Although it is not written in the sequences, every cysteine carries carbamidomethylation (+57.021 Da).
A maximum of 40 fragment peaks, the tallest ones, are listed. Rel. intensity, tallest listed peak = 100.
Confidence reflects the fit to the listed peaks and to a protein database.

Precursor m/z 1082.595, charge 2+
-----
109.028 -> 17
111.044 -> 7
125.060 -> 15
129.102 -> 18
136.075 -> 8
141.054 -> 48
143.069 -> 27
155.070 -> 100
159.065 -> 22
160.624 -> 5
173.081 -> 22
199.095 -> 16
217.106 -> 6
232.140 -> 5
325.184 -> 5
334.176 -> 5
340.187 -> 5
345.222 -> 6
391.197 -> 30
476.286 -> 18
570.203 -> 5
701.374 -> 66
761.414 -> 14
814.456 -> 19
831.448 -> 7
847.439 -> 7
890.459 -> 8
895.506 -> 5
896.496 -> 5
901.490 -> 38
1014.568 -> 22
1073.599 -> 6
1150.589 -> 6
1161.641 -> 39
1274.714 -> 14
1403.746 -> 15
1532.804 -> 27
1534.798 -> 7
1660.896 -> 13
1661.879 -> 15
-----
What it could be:
- GLYGIKEELFLSIPCVLGR, 99%
Modifications: only the fixed ones
Molecular formula: C100H162N24O27S
Theoretical neutral mass: 2163.1762 Da
Protein's organism: Homo sapiens
Explained peaks:
immonium Y: 136.075
y2: 232.140
b3: 334.176
y3: 345.222
b4: 391.197
y6: 701.374
b7: 761.414
y7: 814.456
b8: 890.459
y8: 901.490
y9: 1014.568
parent-H2O^2+: 1073.599
b10: 1150.589
y10: 1161.641
y11: 1274.714
y12: 1403.746
y13: 1532.804
y14: 1660.896

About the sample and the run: Sample source (organism): Homo sapiens. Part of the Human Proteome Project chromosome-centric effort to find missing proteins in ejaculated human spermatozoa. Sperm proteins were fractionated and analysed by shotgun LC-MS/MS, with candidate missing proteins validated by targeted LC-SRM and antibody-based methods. Conditions of this sample: material: ejaculated spermatozoa. Cleaved with trypsin. Method used for fragmentation: HCD.